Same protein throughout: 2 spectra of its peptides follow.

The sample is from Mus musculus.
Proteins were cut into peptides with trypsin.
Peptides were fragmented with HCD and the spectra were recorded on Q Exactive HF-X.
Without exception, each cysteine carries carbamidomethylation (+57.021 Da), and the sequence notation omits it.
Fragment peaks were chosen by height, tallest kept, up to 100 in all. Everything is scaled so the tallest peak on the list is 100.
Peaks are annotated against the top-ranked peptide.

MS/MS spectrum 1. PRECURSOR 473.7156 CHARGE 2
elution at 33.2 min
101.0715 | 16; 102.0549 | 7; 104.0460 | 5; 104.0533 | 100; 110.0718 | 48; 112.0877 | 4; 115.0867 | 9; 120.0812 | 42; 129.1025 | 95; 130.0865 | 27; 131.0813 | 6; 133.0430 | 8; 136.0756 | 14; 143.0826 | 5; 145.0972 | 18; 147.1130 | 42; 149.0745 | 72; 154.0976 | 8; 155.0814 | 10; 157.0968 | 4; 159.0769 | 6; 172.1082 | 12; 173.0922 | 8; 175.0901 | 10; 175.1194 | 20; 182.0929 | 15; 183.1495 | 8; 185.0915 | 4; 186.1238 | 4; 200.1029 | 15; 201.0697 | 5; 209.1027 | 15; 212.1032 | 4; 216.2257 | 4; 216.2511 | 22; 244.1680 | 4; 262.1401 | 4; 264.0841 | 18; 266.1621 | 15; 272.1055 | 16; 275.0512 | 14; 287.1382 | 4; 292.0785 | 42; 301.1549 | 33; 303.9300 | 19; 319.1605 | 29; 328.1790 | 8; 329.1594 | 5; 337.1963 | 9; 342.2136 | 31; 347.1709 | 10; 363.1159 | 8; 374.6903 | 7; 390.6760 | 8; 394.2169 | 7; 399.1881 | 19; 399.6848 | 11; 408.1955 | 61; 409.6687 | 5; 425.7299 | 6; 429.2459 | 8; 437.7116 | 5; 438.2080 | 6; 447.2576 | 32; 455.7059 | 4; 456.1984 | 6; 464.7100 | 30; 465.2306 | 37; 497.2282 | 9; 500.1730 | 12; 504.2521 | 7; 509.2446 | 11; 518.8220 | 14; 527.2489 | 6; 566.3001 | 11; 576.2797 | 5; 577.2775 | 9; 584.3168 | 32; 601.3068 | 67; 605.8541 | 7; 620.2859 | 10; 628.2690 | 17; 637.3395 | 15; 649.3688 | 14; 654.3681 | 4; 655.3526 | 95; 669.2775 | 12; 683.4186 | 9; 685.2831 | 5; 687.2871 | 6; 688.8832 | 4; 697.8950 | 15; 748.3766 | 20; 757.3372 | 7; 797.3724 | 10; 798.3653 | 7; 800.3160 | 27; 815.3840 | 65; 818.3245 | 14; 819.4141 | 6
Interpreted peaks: 147.1130 -> y1, 262.1401 -> y2, 319.1605 -> y3, 447.2576 -> y4, 584.3168 -> y5, 655.3526 -> y6, 328.1790 -> y6^2, 815.3840 -> y7, 408.1955 -> y7^2, 292.0785 -> b2, 363.1159 -> b3, 500.1730 -> b4, 628.2690 -> b5, 800.3160 -> b7, 129.1025 -> y1-H2O, 130.0865 -> y1-NH3, 429.2459 -> y4-H2O, 566.3001 -> y5-H2O, 637.3395 -> y6-H2O, 797.3724 -> y7-H2O, 399.1881 -> y7-H2O^2, 399.6848 -> y7-NH3^2, 264.0841 -> a2, 464.7100 -> p-H2O^2, 186.1238 -> KG internal, 209.1027 -> AH internal, 266.1621 -> HK internal, 337.1963 -> AHK internal, 394.2169 -> AHKG internal, 438.2080 -> HKGD internal, 497.2282 -> CAHK internal, 104.0533 -> M immonium, 110.0718 -> H immonium, 133.0430 -> C(cam) immonium
Leading candidate: MCAHKGDK (0.99)

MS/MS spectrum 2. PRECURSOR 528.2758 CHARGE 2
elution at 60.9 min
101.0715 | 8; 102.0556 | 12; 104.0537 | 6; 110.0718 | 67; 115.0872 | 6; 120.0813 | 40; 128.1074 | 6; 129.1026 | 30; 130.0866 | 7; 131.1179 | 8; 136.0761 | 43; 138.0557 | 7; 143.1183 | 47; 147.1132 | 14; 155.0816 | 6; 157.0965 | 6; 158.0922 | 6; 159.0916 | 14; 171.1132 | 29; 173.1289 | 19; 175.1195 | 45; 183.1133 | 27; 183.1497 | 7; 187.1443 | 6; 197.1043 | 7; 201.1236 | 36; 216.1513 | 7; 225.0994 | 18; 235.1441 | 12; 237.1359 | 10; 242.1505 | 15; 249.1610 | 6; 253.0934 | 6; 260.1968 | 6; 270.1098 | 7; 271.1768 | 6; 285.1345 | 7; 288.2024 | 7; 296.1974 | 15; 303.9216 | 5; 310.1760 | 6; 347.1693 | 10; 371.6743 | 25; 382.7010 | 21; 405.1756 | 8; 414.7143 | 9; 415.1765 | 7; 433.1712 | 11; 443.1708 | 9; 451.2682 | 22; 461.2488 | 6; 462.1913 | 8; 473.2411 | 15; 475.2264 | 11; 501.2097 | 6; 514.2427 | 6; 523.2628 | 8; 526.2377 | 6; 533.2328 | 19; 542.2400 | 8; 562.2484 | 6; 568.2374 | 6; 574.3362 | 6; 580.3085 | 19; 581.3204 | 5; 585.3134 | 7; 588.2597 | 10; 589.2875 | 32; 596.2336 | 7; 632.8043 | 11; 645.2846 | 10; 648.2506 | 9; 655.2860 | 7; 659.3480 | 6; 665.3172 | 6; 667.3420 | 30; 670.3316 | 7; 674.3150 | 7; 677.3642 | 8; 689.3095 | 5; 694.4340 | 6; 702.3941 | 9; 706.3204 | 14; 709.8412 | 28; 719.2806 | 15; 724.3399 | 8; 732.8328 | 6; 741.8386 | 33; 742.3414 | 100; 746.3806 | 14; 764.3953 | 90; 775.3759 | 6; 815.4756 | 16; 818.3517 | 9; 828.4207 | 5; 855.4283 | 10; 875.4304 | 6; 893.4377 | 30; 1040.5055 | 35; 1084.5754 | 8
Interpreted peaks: 147.1132 -> y1, 310.1760 -> y2, 473.2411 -> y3, 588.2597 -> y4, 645.2846 -> y5, 742.3414 -> y6, 371.6743 -> y6^2, 855.4283 -> y7, 201.1236 -> b2, 746.3806 -> b7, 129.1026 -> y1-H2O, 130.0866 -> y1-NH3, 183.1133 -> b2-H2O, 296.1974 -> b3-H2O, 173.1289 -> a2, 270.1098 -> PGN[Deamidated] internal, 433.1712 -> PGN[Deamidated]Y internal, 596.2336 -> PGN[Deamidated]YY internal, 136.0761 -> Y immonium
Leading candidate: VTIPGN[Deamidated]YYK (0.98)

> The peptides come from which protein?
Mucin-2 (Fcgbp, E9Q9C6).